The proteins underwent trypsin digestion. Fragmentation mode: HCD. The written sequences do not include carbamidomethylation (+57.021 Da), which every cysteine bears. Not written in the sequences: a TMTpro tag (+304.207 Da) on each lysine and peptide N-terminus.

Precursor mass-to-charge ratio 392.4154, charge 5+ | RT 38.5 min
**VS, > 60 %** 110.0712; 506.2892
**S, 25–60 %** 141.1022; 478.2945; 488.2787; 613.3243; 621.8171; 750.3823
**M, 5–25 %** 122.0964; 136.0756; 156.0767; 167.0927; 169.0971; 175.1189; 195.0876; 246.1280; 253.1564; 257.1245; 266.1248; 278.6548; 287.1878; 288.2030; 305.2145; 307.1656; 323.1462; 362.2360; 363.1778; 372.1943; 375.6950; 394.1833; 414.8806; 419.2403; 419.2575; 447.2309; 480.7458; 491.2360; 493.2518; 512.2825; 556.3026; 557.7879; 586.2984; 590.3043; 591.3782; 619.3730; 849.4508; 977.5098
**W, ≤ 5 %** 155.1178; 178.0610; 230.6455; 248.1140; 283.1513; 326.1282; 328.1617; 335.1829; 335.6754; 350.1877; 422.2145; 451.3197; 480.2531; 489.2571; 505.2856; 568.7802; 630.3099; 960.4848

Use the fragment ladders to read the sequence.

The neutral mass calculated from the precursor m/z 392.4154 and charge 5+ is 1957.041 Da.

y series, read from the C-terminus, starting from water plus a proton (19.018):
y1 175.1189: +156.1011 = R
y2 288.2030: +113.0841 = L/I
y3 419.2403: +131.0373 = M
y4 556.3026: +137.0623 = H
y5 613.3243: +57.0217 = G
y6 750.3823: +137.0580 = H
y7 849.4508: +99.0685 = V
y8 977.5098: +128.0590 = Q
From: last y ion; to: whole peptide (MH+); difference: 980.54 = a gap, left open

b series, N-terminal residue first, counted from a proton (1.007):
b1 362.2360: +361.2287 = G with the terminal +304.21
b2 419.2575: +57.0215 = G
b3 506.2892: +87.0317 = S
b4 619.3730: +113.0838 = L/I

The complement of y 977.5098 lies 362.17 from b 619.3730: a gap, left open

Combined: GGSL<362.17>QVHGHMLR. These steps give only the mass of each gap. Any L could be I.

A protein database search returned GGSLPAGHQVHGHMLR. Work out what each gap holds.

362.17: PAGH, 362.170 by calculation
Calculated mass 1957.039 Da; observed 1957.041 Da.

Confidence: high, 99%
Ions assigned:
- y_1, 175.1189
- y_2, 288.2030
- y_3, 419.2403
- y_4, 556.3026
- y_4²⁺, 278.6548
- y_5, 613.3243
- y_5²⁺, 307.1656
- y_6, 750.3823
- y_6²⁺, 375.6950
- y_7, 849.4508
- y_8, 977.5098
- y_8²⁺, 489.2571
- y_9²⁺, 557.7879
- y_9³⁺, 372.1943
- y_10²⁺, 586.2984
- y_11²⁺, 621.8171
- y_11³⁺, 414.8806
- y_12³⁺, 447.2309
- b_1, 362.2360
- b_2, 419.2575
- b_3, 506.2892
- b_4, 619.3730
- y_8-NH3, 960.4848
- y_8-NH3²⁺, 480.7458
- b_3-H2O, 488.2787
- a_3, 478.2945
- a_4, 591.3782
- int. PA-CO, 141.1022
- int. GH-CO, 167.0927
- int. PA, 169.0971
- int. GH, 195.0876
- int. HQ, 266.1248
- int. GHQ, 323.1462
- int. GHM, 326.1282
- int. PAGH, 363.1778
- int. AGHQ, 394.1833
- int. GHQV, 422.2145
- int. PAGHQ, 491.2360
- int. PAGHQV, 590.3043
- immonium H, 110.0712
- whole tag, 305.2145